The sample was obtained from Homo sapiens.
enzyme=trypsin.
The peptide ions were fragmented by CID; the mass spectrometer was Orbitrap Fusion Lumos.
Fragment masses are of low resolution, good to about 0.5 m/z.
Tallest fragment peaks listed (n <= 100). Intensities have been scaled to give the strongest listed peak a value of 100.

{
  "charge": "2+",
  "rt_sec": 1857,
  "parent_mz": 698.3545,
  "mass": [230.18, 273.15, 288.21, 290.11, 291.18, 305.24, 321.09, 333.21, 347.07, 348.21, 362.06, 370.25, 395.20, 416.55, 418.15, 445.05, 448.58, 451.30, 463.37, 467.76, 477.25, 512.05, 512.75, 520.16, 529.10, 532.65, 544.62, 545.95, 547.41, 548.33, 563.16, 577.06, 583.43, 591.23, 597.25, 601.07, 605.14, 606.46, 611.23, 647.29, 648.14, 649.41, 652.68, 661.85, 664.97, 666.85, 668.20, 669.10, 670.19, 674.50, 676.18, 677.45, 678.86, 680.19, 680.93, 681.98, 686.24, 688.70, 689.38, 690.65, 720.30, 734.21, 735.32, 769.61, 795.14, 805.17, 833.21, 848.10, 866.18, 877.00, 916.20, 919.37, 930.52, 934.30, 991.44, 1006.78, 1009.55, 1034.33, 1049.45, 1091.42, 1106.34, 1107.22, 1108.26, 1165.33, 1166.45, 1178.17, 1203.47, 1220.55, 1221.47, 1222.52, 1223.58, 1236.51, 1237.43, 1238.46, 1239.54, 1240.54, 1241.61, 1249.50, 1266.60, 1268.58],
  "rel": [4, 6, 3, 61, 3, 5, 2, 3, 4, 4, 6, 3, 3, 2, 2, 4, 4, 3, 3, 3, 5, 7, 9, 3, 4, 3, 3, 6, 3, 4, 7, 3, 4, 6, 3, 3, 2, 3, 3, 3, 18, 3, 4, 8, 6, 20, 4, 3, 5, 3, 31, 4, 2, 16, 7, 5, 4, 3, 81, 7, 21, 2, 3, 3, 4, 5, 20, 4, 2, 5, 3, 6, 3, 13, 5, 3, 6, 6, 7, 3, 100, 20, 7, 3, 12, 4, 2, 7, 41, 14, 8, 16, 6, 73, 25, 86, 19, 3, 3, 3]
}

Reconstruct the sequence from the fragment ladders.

A neutral mass of 1394.694 Da follows from the precursor at m/z 698.3545 with charge 2+.

y ions: C-terminus first, starting mass water plus a proton (19.018):
y2 290.11: +271.09 = a mass that would fit D + R
y(n) 676.18: +386.07 = a stretch that the mass alone does not identify
y(n) 805.17: +128.99 = E
y(n) 1034.33: +229.16 = a mass that would fit D + N, or Q + T
Final y -> MH+: 361.37 = G with the terminal +304.21

Reading the b ions from the N-terminus, with a proton (1.007) as the start:
b1 362.06: +361.05 = G with the terminal +304.21
b3 591.23: +229.17 = a mass that would fit D + N, or Q + T
b4 720.30: +129.07 = E
b5 833.21: +112.91 = L/I
b6 934.30: +101.09 = T
b7 991.44: +57.14 = G
b8 1106.34: +114.90 = D
b9 1221.47: +115.13 = D
Final b -> MH+ less water: 156.22 = R

What the steps support is (tmtpro)-G[229.17 Da]ELTGDDR; they leave the rest open. Mass does not tell L from I, so L stands for either.

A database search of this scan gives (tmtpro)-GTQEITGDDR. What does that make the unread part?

229.17 = TQ (calculated 229.106)
Peptide mass: 1394.696 Da (calculated).

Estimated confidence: confident
Fragment assignments:
290.11  y2
362.06  b1
591.23  b3
676.18  y6
689.38  precursor-H2O^2
720.30  b4
805.17  y7
833.21  b5
934.30  b6
991.44  b7
1034.33  y9
1106.34  b8
1107.22  b8 M+1
1203.47  b9-H2O
1221.47  b9
1222.52  b9 M+1